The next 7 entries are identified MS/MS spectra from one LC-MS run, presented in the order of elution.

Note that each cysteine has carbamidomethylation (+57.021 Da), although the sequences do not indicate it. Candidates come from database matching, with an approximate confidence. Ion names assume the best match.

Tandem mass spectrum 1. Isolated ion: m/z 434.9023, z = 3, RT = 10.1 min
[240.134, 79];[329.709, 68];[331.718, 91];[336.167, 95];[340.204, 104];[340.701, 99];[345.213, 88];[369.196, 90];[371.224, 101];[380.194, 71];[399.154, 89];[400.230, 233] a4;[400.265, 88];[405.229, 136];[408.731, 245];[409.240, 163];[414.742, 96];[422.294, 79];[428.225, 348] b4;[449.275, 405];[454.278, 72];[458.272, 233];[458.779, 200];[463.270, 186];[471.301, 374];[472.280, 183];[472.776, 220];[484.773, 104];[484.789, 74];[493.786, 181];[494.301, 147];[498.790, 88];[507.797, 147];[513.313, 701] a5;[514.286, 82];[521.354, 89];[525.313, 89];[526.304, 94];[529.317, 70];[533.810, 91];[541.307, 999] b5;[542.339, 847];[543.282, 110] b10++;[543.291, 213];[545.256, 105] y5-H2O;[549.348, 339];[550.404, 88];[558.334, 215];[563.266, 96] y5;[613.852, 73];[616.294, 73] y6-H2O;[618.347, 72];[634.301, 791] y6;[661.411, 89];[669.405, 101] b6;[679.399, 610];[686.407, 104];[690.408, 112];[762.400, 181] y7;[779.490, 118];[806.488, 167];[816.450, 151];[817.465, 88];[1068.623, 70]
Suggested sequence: REAALKAESEAK
Conf.: very likely, 90%
Runners-up: none

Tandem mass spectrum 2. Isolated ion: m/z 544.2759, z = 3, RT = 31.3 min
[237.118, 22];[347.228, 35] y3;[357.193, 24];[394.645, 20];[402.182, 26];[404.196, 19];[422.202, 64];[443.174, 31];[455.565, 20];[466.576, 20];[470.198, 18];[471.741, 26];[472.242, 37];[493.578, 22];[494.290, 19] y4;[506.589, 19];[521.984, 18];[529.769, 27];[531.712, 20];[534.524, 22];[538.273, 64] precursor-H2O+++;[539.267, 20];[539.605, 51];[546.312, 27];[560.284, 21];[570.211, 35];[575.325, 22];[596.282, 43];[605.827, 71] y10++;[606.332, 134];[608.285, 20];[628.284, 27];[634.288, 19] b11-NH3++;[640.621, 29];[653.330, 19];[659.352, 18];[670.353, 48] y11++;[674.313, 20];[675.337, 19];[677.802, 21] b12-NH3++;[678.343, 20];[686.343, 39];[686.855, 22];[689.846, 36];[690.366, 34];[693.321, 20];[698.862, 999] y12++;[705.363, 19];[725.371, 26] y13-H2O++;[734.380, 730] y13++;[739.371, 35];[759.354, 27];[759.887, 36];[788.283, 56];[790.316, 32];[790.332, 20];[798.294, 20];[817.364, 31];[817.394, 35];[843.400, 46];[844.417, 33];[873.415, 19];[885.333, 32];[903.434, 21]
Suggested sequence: YAGEANREFVFSIK
Conf.: very likely, 90%
Runners-up: none

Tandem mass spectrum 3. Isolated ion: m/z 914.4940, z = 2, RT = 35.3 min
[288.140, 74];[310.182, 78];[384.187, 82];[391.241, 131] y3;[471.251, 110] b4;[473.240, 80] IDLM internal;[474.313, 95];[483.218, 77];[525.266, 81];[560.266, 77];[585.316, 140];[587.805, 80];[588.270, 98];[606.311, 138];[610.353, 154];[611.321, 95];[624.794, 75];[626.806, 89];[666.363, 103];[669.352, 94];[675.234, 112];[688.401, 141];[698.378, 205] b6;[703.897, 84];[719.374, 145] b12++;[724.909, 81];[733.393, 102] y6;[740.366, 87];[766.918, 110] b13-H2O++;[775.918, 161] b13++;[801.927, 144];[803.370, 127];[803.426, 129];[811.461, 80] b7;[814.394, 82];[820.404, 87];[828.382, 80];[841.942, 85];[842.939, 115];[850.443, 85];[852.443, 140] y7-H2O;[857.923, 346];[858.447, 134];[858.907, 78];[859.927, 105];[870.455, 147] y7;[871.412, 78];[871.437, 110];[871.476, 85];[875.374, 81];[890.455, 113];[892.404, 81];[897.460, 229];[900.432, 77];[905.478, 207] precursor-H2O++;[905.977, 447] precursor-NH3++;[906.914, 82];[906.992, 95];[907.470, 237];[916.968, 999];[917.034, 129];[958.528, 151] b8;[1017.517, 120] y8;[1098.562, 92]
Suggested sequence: LNKDNLLFHNIDLMK
Conf.: near certain, 99%
Runners-up: none
From protein: Arginine decarboxylase (speA, A0AAC9D535)

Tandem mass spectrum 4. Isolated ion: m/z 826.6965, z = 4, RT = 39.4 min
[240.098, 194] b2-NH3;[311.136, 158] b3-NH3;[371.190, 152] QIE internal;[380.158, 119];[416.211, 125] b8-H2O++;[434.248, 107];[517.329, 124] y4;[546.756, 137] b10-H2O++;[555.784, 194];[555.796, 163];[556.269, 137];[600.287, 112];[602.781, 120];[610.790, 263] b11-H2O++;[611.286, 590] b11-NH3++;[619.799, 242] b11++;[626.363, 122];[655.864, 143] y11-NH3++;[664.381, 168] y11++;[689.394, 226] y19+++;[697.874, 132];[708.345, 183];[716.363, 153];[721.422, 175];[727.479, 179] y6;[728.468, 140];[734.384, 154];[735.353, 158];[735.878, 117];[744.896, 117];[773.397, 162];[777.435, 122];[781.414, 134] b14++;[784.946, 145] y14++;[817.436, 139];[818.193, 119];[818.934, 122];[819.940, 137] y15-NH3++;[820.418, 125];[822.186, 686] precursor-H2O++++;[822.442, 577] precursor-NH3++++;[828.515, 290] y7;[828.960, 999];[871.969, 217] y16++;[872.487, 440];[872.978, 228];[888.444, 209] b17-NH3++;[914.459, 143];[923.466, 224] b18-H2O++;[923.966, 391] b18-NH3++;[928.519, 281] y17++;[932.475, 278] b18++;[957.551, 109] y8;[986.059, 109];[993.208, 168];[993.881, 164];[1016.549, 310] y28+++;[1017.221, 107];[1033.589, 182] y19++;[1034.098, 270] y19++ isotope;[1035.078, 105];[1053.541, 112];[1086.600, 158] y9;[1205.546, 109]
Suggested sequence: QQASISHPFNQPLLSSGALQIEETPIKIEK
Conf.: very likely, 90%
Runners-up: none

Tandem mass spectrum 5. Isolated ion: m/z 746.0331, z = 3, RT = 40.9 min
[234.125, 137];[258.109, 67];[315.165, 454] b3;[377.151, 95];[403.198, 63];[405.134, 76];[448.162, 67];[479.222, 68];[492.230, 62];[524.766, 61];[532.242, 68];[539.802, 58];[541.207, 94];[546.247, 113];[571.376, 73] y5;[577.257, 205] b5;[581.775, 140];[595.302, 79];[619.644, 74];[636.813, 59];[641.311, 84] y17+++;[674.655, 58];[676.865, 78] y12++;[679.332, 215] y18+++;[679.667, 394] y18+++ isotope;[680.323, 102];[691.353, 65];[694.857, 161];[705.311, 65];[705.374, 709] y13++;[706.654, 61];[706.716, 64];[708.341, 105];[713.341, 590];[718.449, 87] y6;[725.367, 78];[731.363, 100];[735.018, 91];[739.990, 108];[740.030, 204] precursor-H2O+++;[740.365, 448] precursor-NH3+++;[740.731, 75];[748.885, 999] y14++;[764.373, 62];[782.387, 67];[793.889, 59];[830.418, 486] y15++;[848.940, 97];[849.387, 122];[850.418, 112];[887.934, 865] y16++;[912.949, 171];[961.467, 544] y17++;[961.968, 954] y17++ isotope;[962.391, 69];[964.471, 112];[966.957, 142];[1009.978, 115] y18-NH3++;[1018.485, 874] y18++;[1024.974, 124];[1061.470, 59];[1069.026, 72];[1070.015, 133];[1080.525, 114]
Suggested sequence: SLNFDYSGPIDGHDFPTLIK
Conf.: very likely, 90%
Runners-up: none

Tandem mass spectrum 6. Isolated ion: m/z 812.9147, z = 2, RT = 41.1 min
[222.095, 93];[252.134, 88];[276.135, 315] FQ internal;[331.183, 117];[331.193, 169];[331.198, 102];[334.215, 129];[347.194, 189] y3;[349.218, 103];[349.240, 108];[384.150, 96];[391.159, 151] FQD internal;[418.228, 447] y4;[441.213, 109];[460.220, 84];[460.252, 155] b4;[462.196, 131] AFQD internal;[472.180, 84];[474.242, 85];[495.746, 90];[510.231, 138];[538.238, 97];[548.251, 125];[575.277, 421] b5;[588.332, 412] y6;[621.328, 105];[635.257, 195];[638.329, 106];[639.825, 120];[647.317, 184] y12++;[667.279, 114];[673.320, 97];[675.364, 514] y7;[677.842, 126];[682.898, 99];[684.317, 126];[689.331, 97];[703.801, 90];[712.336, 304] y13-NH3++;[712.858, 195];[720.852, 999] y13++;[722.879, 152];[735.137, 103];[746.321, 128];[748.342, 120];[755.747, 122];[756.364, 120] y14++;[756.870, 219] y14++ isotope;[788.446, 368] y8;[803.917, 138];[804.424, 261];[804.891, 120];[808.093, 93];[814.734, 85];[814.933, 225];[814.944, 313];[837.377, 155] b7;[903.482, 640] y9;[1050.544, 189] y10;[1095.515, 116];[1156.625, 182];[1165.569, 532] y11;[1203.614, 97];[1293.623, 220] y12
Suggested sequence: IAFQDFDLSGIAAEK
Conf.: near certain, 99%
Runners-up: none

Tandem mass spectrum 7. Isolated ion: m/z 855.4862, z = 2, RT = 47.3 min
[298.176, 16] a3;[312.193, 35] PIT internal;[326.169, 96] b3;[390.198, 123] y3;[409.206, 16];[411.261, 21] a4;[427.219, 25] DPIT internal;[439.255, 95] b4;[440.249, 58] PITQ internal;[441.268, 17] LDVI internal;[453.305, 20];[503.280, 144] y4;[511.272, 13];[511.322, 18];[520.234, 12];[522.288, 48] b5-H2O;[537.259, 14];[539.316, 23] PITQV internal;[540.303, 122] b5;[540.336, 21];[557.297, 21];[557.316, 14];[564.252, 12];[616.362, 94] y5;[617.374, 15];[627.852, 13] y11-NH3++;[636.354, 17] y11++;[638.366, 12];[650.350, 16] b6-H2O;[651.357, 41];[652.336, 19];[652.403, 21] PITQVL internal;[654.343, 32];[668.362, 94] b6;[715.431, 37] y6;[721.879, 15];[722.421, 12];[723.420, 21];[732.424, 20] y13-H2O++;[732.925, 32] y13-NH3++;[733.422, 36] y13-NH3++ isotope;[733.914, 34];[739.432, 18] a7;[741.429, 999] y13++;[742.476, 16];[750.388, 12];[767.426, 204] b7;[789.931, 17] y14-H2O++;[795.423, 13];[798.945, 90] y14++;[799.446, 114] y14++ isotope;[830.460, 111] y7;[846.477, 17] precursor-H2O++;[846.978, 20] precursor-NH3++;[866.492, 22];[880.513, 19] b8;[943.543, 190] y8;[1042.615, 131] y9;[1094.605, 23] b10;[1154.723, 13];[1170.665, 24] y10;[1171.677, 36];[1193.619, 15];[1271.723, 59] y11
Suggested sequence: IDPITQVLDVILDQK
Conf.: near certain, 99%
Runners-up: none

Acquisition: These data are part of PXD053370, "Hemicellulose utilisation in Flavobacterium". Origin (species): Flavobacterium sp. F52. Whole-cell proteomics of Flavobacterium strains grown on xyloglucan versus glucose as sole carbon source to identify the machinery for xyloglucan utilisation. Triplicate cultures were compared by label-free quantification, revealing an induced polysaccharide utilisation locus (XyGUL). Sample details: strain: DSM2064 (UW101); material: whole cells; medium: minimal A medium with xyloglucan. Digest: trypsin. The mass spectrometer used for acquisition was Orbitrap Fusion.